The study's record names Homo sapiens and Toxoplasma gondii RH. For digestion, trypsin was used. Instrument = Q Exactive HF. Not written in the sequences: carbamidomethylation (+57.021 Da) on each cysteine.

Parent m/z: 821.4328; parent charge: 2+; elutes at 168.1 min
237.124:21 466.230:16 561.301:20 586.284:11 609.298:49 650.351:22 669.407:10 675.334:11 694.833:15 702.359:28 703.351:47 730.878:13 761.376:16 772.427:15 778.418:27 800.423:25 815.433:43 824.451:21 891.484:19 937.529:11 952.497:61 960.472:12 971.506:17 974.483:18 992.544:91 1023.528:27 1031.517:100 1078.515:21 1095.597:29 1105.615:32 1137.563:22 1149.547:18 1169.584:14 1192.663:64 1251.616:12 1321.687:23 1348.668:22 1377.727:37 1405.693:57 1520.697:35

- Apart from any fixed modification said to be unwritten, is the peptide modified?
  No modifications to list.

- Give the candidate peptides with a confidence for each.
  TYNASITLQNELFK (firm)

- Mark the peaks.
  y8 at 992.544, y10 at 1192.663, y12 at 1377.727, y9 at 1105.615, y6 at 778.418, b12 at 1348.668, y5 at 650.351, a2 at 237.124, y7 at 891.484, b9-H2O at 974.483, y6-NH3 at 761.376

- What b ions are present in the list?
  b12.